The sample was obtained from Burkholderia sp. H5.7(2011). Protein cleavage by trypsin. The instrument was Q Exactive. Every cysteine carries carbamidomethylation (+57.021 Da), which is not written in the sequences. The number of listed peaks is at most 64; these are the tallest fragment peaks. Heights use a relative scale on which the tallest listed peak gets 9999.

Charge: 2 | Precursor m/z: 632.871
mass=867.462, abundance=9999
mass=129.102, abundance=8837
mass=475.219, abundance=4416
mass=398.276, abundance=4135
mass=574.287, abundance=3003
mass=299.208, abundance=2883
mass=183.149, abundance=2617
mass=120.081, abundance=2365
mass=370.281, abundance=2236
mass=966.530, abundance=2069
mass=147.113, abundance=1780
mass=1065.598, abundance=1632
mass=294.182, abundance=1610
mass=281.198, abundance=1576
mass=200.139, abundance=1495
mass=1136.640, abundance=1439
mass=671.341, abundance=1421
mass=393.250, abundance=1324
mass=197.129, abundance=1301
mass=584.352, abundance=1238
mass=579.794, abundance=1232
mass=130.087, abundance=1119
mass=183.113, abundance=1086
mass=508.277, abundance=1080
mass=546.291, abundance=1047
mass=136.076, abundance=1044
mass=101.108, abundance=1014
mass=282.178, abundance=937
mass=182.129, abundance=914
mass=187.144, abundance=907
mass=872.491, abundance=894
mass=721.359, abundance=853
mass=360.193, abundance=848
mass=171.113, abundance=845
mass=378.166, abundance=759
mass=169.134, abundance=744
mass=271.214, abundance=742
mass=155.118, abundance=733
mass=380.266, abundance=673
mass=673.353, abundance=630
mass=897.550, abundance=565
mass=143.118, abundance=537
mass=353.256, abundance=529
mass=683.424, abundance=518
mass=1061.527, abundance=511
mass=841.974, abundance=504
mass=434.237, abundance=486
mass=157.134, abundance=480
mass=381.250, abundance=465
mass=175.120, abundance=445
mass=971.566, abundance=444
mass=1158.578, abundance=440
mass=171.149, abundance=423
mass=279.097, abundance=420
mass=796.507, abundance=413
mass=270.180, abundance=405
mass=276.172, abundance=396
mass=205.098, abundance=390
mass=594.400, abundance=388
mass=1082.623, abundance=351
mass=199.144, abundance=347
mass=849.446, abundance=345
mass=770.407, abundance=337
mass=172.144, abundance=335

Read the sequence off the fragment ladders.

Precursor m/z = 632.871, charge = 2+, neutral mass = 1263.727 Da.

y series, read from the C-terminus, starting from water plus a proton (19.018):
y1 147.113: +128.095 = K
y2 294.182: +147.069 = F
y3 393.250: +99.068 = V
y4 508.277: +115.027 = D
y5 671.341: +163.064 = Y
y6 770.407: +99.066 = V
y7 867.462: +97.055 = P
y8 966.530: +99.068 = V
y9 1065.598: +99.068 = V
y10 1136.640: +71.042 = A
From the final y ion to the full peptide (MH+): 128.09 = K

b ladder, starting at 1.007 for a proton, read from the N-terminus:
b2 200.139: +199.132 = a gap (could be A + K, in either order)
b3 299.208: +99.069 = V
b4 398.276: +99.068 = V
b6 594.400: +196.124 = a gap (could be P + V, in either order)
b8 872.491: +278.091 = a gap (could be D + Y, or F + M, or M + M(+15.99), in either order)
b9 971.566: +99.075 = V
From: last b ion; to: whole peptide (MH+ - H2O); difference: 275.16 = a gap (could be F + K, in either order)

The match is the peptide KAVVPVYDVFK. Its calculated mass is 1263.723 Da.

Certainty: 0.99
Identified fragments: a(1) = 101.108, immonium F = 120.081, y(1)-H2O = 129.102, y(1)-NH3 = 130.087, immonium Y = 136.076, internal-AV-CO = 143.118, y(1) = 147.113, internal-VP-CO = 169.134, internal-AV = 171.113, internal-VV-CO = 171.149, a(2) = 172.144, b(2)-H2O = 182.129, b(2)-NH3 = 183.113, internal-VP = 197.129, internal-VV = 199.144, b(2) = 200.139, internal-AVV = 270.180, a(3) = 271.214, y(2)-H2O = 276.172, internal-YD = 279.097, b(3)-H2O = 281.198, b(3)-NH3 = 282.178, y(2) = 294.182, b(3) = 299.208, internal-PVY = 360.193, a(4) = 370.281, internal-VYD = 378.166, b(4)-H2O = 380.266, b(4)-NH3 = 381.250, y(3) = 393.250, b(4) = 398.276, y(7)++ = 434.237, internal-PVYD = 475.219, y(4) = 508.277, internal-PVYDV = 574.287, b(6) = 594.400, y(5) = 671.341, internal-PVYDVF = 721.359, y(6) = 770.407, y(7)-H2O = 849.446, y(7) = 867.462, b(8) = 872.491, y(8) = 966.530, b(9) = 971.566, y(9) = 1065.598, y(10) = 1136.640